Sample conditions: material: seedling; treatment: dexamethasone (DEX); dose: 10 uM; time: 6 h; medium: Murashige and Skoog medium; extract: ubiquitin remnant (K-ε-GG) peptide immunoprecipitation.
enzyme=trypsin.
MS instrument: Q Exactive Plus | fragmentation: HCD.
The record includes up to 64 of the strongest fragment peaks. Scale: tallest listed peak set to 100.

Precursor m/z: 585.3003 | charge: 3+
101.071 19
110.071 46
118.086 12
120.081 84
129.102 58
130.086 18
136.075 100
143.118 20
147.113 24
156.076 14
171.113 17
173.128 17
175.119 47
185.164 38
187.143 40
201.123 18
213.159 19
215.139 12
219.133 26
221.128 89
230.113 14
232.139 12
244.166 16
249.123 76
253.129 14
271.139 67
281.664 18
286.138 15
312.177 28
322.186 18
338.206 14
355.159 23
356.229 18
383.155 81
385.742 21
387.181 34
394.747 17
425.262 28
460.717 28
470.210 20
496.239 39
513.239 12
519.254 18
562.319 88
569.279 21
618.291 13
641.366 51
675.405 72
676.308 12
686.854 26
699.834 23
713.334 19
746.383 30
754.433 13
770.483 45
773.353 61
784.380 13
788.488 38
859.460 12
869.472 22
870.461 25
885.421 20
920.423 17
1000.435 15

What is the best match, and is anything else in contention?
LK(+114.04)GLDIDTAGHHYTV - 99%

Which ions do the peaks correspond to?
110.071 (imm(H)), 118.086 (y1), 136.075 (imm(Y)), 201.123 (y2-H2O), 219.133 (y2), 230.113 (internal TAG), 286.138 (internal GLD), 312.177 (b5-H2O(2+)), 356.229 (b2), 519.254 (y4), 641.366 (b5), 686.854 (b12(2+)), 699.834 (y13(2+)), 713.334 (y6), 754.433 (b6), 784.380 (y7), 869.472 (b7), 885.421 (y8), 1000.435 (y9)

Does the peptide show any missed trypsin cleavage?
Missed sites: 0.

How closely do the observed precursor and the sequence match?
The m/z should be 585.3004 in theory, so the error is -0.2 ppm.